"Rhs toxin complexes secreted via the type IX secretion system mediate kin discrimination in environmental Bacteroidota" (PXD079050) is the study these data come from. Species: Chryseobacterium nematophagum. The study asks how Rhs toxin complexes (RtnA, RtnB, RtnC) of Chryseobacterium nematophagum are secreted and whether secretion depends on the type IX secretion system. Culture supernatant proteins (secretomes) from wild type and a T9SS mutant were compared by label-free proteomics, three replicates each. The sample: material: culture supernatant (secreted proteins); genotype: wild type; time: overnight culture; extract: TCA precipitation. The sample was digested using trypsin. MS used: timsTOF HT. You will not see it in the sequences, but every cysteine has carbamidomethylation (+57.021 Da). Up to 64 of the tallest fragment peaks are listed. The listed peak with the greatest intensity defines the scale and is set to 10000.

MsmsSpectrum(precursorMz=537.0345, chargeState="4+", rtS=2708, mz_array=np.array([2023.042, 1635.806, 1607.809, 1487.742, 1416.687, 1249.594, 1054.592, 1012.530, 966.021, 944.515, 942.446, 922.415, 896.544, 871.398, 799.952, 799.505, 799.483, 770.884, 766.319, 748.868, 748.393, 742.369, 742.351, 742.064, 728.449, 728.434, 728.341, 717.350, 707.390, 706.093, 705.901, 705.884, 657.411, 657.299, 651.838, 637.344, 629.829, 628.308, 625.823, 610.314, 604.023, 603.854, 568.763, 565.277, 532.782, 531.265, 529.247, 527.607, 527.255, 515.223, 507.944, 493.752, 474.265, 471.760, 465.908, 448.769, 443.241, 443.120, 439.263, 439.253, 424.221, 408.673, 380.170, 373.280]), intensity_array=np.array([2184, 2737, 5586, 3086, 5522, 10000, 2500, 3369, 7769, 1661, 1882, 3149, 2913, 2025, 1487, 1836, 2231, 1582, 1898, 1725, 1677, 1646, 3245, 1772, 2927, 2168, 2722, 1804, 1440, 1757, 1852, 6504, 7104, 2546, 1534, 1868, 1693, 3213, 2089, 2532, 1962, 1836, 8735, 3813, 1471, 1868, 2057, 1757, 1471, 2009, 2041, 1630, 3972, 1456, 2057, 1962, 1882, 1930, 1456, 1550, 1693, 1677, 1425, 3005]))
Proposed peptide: DVYHLNEAHGLPAAFHLLK
Match probability: 0.99
Modifications: none
Elemental formula: C100H149N27O26
Calculated mass: 2144.1167 Da
Error: -3.6 ppm
Bonds covered: 13 of 18
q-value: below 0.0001
Protein: Alpha-glucan family phosphorylase (glgP, A0A3M7TI76)
Position in protein: 177-195
Taxon: Chryseobacterium nematophagum
Precursor neutral mass: 2144.109 Da
Assignments: 373.280 (y3), 657.411 (y5), 728.449 (y6), 799.483 (y7), 896.544 (y8), 448.769 (y8++), 966.021 (y17++), 515.223 (b4), 628.308 (b5), 742.351 (b6), 871.398 (b7), 942.446 (b8), 568.763 (b10++), 1249.594 (b11), 1635.806 (b15), 1607.809 (a15), 532.782 (parent-NH3++++), 637.344 (internal PAAFHL)